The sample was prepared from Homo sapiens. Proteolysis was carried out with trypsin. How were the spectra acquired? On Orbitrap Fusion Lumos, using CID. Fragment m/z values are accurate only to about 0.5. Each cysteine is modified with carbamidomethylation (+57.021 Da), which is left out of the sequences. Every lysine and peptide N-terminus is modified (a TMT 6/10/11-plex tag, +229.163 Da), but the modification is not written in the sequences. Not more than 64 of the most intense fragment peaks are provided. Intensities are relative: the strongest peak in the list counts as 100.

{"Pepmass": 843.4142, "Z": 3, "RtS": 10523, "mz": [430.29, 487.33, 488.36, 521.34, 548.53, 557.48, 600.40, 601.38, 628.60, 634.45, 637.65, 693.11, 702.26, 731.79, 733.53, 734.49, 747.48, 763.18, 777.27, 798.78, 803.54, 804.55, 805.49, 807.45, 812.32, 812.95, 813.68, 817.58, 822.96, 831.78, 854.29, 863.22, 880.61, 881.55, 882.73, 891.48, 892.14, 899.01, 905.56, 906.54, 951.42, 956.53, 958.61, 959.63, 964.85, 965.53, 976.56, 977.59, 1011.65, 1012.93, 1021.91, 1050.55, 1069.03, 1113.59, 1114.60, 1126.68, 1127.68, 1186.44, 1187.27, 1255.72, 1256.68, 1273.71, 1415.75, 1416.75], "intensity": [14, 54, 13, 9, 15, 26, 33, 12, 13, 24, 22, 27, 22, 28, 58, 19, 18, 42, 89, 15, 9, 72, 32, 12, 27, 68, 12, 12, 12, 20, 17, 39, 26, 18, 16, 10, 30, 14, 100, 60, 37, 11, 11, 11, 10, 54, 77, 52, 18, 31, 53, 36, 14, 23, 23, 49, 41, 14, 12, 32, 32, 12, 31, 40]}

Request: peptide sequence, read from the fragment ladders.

Precursor m/z 843.4142, charge 3+, neutral mass 2527.221 Da.

Start at 19.018 (water plus a proton) and follow the y series from the C-terminus:
y? 430.29: +411.27 = an unresolved gap
y? 487.33: +57.04 = G
y? 600.40: +113.07 = L/I
y? 747.48: +147.08 = F
y? 804.55: +57.07 = G
y? 905.56: +101.01 = T
y? 976.56: +71.00 = A
y? 1113.59: +137.03 = H
y? 1273.71: +160.12 = C(+57.02)
The gap from the last y ion to the whole peptide (MH+) is 1254.52, which corresponds to an unresolved gap

The b ladder begins at 1.007 (a proton) and is read from the N-terminus:
b? 521.34: +520.33 = a mass that would fit C(+57.02) + M, or Q + Y, after taking off the terminal +229.16
b? 634.45: +113.11 = L/I
b? 733.53: +99.08 = V
b? 880.61: +147.08 = F
b? 1011.65: +131.04 = M
b? 1126.68: +115.03 = D
b? 1255.72: +129.04 = E
b? 1415.75: +160.03 = C(+57.02)

Combined: [gap 520.33]LVFMDECHATGFLG[gap 411.27]. These steps give only the mass of each gap. Each L may be isoleucine.

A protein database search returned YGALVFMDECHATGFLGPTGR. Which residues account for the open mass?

(+229.16)-YGA accounts for the 520.33 gap (calc. 520.285).
PTGR accounts for the 411.27 gap (calc. 411.223).
The whole peptide comes to 2527.219 Da, against 2527.221 measured.

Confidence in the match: 99%
Ions assigned: y4 = 430.29, y5 = 487.33, y5 iso1 = 488.36, b3 = 521.34, y11-H2O++ = 548.53, y11++ = 557.48, y6 = 600.40, y6 iso1 = 601.38, y12-H2O++ or b9++ = 628.60, b4 = 634.45, y12++ = 637.65, y13++ = 702.26, b5 = 733.53, b5 iso1 = 734.49, y7 = 747.48, b11++ = 777.27, b12-H2O++ = 803.54, y8 = 804.55, y8 iso1 = 805.49, b12++ = 812.32, b13++ = 863.22, b6 = 880.61, b6 iso1 = 881.55, b14++ = 891.48, y9 = 905.56, y9 iso1 = 906.54, y10-H2O = 958.61, y10 = 976.56, y10 iso1 = 977.59, b7 = 1011.65, b16++ = 1021.91, y11 = 1113.59, b8 = 1126.68, b8 iso1 = 1127.68, b9 = 1255.72, y12 = 1273.71, b10 = 1415.75